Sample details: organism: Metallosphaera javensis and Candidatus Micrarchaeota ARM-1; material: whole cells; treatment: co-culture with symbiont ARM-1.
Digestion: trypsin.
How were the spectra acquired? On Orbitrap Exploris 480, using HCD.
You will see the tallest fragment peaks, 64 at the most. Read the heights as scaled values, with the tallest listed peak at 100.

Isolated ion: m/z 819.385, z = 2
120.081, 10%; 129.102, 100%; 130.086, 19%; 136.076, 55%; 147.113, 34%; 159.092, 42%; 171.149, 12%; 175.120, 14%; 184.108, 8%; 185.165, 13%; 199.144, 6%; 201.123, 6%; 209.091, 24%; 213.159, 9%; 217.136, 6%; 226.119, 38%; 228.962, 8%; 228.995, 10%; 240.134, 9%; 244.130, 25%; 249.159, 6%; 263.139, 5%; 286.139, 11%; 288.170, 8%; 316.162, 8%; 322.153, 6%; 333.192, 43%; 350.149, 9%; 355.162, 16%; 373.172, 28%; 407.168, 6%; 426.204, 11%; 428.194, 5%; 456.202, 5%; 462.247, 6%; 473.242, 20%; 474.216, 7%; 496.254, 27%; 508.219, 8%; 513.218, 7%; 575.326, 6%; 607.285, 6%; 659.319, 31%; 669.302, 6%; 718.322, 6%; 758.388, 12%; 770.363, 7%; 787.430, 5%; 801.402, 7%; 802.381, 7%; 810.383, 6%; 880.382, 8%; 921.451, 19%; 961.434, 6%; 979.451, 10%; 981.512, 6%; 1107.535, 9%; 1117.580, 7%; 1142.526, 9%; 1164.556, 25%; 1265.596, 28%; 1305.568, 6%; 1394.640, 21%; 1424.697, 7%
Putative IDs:
- DKETGWYVYYWK (confidence 99%)
PTMs: none
Chemical formula: C81H104N16O21
Monoisotopic mass: 1636.7562 Da
Bonds covered: 10 of 11
Precursor neutral mass: 1636.755 Da
Matched peaks: 147.113: y1, 333.192: y2, 496.254: y3, 659.319: y4, 758.388: y5, 921.451: y6, 1107.535: y7, 1164.556: y8, 1265.596: y9, 1394.640: y10, 244.130: b2, 373.172: b3, 474.216: b4, 880.382: b7, 979.451: b8, 1142.526: b9, 1305.568: b10, 129.102: y1-H2O, 130.086: y1-NH3, 316.162: y2-NH3, 226.119: b2-H2O, 355.162: b3-H2O, 961.434: b8-H2O, 810.383: prec-H2O^2+, 263.139: internal-YV, 322.153: internal-WY-CO, 350.149: internal-WY, 407.168: internal-GWY, 426.204: internal-YVY, 508.219: internal-TGWY, 136.076: immonium Y, 159.092: immonium W